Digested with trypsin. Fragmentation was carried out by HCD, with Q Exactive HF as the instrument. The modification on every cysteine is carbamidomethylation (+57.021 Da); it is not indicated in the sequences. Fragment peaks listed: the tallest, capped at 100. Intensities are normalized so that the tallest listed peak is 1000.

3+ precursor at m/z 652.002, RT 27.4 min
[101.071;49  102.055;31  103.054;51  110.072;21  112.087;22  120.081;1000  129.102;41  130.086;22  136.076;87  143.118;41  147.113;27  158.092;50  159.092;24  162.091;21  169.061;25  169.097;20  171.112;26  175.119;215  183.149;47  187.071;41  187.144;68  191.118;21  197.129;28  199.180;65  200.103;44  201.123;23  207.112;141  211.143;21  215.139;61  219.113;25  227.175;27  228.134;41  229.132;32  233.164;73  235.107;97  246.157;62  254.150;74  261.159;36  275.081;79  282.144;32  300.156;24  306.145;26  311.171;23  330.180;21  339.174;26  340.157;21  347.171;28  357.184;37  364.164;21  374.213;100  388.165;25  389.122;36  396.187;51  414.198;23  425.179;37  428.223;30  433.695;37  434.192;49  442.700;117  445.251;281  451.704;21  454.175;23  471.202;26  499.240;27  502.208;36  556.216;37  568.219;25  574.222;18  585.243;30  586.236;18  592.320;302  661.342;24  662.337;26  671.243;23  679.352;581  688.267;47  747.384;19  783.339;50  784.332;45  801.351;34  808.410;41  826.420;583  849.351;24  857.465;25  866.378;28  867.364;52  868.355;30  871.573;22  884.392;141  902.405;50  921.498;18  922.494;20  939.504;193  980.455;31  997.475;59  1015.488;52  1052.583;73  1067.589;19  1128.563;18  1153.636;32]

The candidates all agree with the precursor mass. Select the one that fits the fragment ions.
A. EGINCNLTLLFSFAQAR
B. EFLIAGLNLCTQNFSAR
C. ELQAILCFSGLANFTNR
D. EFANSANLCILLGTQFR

A fits best. Matched b and y ion counts: 18 for A, 3 for B, 1 for C and 1 for D.

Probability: 90%
Annotated peaks:
101.071 imm Q
102.055 a1
112.087 imm R-NH3
120.081 imm F
143.118 int. GI-CO
158.092 y1-NH3
169.061 b2-H2O
171.112 int. GI
175.119 y1
187.071 b2
187.144 int. LT-CO
191.118 int. FA-CO
197.129 int. LT-H2O
199.180 int. LL-CO
200.103 int. AQ
207.112 int. FS-CO
215.139 int. LT
219.113 int. FA
227.175 int. LL
228.134 int. IN
229.132 y2-NH3
233.164 int. LF-CO
235.107 int. FS
246.157 y2
261.159 int. LF
275.081 int. NC
282.144 b3-H2O
300.156 b3
306.145 int. SFA
347.171 int. FAQ
357.184 y3-NH3
374.213 y3
388.165 int. INC
389.122 int. NCN
396.187 b4-H2O
414.198 b4
428.223 y4-NH3
445.251 y4
502.208 int. INCN
556.216 b5-H2O
592.320 y5
661.342 y6-H2O
671.243 b6-NH3
679.352 y6
688.267 b6
783.339 b7-H2O
784.332 b7-NH3
801.351 b7
808.410 y7-H2O
826.420 y7
884.392 b8-H2O
902.405 b8
921.498 y8-H2O
922.494 y8-H2O isotope
939.504 y8
997.475 b9-H2O
1015.488 b9
1052.583 y9
1128.563 b10
1153.636 y10